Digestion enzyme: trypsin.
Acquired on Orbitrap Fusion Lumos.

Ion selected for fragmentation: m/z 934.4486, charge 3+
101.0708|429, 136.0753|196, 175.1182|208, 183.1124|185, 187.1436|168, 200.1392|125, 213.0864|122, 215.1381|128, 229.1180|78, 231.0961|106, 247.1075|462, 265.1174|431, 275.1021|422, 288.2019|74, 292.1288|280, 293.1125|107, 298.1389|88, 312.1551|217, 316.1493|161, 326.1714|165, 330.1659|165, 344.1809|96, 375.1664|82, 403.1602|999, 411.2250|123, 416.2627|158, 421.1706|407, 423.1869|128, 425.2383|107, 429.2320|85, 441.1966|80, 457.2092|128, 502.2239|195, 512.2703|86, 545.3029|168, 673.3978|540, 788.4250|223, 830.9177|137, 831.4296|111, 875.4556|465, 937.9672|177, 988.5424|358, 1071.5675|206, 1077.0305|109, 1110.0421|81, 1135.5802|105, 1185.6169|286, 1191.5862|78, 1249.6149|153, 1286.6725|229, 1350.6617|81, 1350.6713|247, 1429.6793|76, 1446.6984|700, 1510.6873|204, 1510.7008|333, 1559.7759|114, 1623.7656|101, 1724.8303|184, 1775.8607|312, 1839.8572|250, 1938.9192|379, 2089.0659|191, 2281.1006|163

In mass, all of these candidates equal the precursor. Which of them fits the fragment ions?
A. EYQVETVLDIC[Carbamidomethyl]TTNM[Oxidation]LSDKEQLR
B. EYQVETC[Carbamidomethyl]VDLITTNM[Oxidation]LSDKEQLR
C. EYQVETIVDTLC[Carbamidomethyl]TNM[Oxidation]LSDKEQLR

The answer is C.

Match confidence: confident
Peak annotations:
175.1182,y1
288.2019,y2
416.2627,y3
545.3029,y4
673.3978,y5
788.4250,y6
875.4556,y7
988.5424,y8
1135.5802,y9
1249.6149,y10
1350.6713,y11
1510.7008,y12
1623.7656,y13
1724.8303,y14
1839.8572,y15
1938.9192,y16
1077.0305,y18²⁺
293.1125,b2
421.1706,b3
429.2320,y7-H2O²⁺
1185.6169,y10-CH4SO
1286.6725,y11-CH4SO
1446.6984,y12-CH4SO
1559.7759,y13-CH4SO
1775.8607,y15-CH4SO
2089.0659,y18-CH4SO
275.1021,b2-H2O
403.1602,b3-H2O
502.2239,b4-H2O
265.1174,a2
187.1436,internal TI-CO
213.0864,internal ET-H2O
215.1381,internal TI
229.1180,internal VE
231.0961,internal ET
292.1288,internal YQ
298.1389,internal VDT-H2O
312.1551,internal VET-H2O
316.1493,internal VDT
326.1714,internal ETI-H2O
330.1659,internal VET
344.1809,internal ETI
375.1664,internal TLC[Carbamidomethyl]
101.0708,Imm-Q
136.0753,Imm-Y